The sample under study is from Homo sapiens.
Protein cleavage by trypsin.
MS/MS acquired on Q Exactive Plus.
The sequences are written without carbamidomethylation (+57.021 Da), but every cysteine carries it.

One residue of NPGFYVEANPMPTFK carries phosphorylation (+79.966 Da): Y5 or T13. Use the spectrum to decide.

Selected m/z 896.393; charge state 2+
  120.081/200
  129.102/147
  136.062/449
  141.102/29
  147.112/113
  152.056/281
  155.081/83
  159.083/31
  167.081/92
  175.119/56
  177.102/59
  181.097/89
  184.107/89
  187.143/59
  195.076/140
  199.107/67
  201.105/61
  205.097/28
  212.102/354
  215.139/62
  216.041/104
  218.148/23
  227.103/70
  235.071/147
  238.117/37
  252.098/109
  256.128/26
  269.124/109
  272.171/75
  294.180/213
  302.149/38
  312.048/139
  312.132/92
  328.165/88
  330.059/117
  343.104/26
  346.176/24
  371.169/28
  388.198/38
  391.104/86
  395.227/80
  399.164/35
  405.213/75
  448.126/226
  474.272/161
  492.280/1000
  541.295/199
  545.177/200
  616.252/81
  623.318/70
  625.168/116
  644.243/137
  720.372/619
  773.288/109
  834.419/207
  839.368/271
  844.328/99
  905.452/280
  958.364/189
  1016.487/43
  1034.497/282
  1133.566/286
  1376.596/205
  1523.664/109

The assignment to Y5 agrees with y4 at 492.280, y6 at 720.372 and y10 at 1133.566, while the assignment to T13 does not. The peptide is NPGFY(ph)VEANPMPTFK; the site is Y5.

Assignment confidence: 0.99
Peak assignments:
- 147.112: y1 +K
- 294.180: y2 +F
- 395.227: y3 +T
- 492.280: y4 +P
- 623.318: y5 +M
- 720.372: y6 +P
- 834.419: y7 +N
- 905.452: y8 +A
- 1034.497: y9 +E
- 1133.566: y10 +V
- 1376.596: y11 +Y(ph)
- 1523.664: y12 +F
- 839.368: y14++ +PG
- 212.102: b2 +NP
- 269.124: b3 +G
- 958.364: b8
- 129.102: y1-H2O
- 474.272: y4-H2O
- 1016.487: y9-H2O
- 195.076: b2-NH3
- 252.098: b3-NH3
- 399.164: b4-NH3
- 184.107: a2
- 155.081: internal PG
- 177.102: internal GF-CO
- 181.097: internal PT-H2O
- 199.107: internal PT
- 205.097: internal GF
- 302.149: internal PGF
- 328.165: internal PTF-H2O
- 343.104: internal Y(ph)V
- 346.176: internal PTF
- 391.104: internal FY(ph)
- 448.126: internal GFY(ph)
- 545.177: internal PGFY(ph)
- 644.243: internal PGFY(ph)V
- 773.288: internal PGFY(ph)VE
- 120.081: Imm-F
- 216.041: Imm-Y(ph)